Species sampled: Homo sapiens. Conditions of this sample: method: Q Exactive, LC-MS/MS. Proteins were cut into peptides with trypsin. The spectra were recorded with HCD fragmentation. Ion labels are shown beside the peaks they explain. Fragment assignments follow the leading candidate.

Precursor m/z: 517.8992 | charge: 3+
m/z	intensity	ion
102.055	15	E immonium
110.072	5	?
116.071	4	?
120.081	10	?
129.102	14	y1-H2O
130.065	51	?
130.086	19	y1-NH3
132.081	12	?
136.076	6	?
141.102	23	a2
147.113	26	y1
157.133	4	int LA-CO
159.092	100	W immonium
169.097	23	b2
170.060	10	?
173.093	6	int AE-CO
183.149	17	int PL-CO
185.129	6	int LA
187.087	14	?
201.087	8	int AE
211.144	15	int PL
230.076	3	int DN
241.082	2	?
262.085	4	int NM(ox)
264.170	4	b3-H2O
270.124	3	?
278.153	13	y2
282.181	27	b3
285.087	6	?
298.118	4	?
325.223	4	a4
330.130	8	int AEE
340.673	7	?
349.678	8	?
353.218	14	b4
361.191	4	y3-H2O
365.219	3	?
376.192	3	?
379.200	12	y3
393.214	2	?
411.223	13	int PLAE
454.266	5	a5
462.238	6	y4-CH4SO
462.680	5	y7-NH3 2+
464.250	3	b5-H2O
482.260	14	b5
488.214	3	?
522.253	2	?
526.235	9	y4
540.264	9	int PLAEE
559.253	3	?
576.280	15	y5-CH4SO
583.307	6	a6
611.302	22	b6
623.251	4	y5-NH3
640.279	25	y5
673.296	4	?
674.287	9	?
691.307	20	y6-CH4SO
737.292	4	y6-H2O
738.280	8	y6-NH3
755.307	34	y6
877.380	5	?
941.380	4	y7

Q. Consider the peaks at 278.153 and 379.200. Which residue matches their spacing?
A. Difference 101.047, in line with threonine (T) (residue mass 101.048).

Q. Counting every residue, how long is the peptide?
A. Length: 13 residues.

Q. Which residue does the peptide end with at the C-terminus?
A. The residue is lysine (K).

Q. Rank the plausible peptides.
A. APLAEEWDNM(ox)TMK
Match confidence: 99%
Alternatives: none close

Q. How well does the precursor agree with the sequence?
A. The deviation from the calculated m/z of 517.8988 is +0.8 ppm.

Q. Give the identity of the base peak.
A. Identity of m/z 159.092: W immonium - the immonium ion of tryptophan.

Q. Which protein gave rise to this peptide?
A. Amine oxidase [flavin-containing] B (MAOB, P27338), residues 137 to 149.